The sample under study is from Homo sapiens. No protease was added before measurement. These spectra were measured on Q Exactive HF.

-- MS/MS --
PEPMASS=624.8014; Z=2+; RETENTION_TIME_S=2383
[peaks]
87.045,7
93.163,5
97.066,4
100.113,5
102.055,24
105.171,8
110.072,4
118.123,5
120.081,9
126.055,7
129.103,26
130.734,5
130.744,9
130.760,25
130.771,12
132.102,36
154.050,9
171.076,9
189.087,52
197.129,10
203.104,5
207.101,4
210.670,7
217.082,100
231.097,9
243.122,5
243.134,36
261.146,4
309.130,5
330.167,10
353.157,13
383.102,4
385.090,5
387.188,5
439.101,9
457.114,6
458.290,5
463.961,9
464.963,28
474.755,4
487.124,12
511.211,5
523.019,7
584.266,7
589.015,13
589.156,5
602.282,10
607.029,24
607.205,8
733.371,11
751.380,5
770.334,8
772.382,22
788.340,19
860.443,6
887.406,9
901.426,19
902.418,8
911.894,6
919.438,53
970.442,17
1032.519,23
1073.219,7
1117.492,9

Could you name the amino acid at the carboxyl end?
Leucine or isoleucine (L/I)

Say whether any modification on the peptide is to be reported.
The answer is no.

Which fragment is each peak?
102.055: immonium E; 132.102: y1; 189.087: a2; 203.104: TE-CO internal; 217.082: b2; 231.097: TE internal; 243.134: y2-H2O; 261.146: y2; 330.167: b3; 387.188: b4; 733.371: y6; 772.382: b7; 887.406: b8; 901.426: y8-H2O; 902.418: y8-NH3; 919.438: y8; 970.442: b9-H2O; 1032.519: y9; 1117.492: b10

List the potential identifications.
SEIGEKQDTEL
ID confidence: 0.99
Alternative assignments: none found

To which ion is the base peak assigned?
The signal at m/z 217.082 is annotated b2: the first 2 residues (SE), charge 1+.

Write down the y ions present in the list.
y1, y2, y6, y8 and y9.

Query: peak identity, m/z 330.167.
That's b3 at m/z 330.167, in other words the first 3 residues (SEI), charge 1+.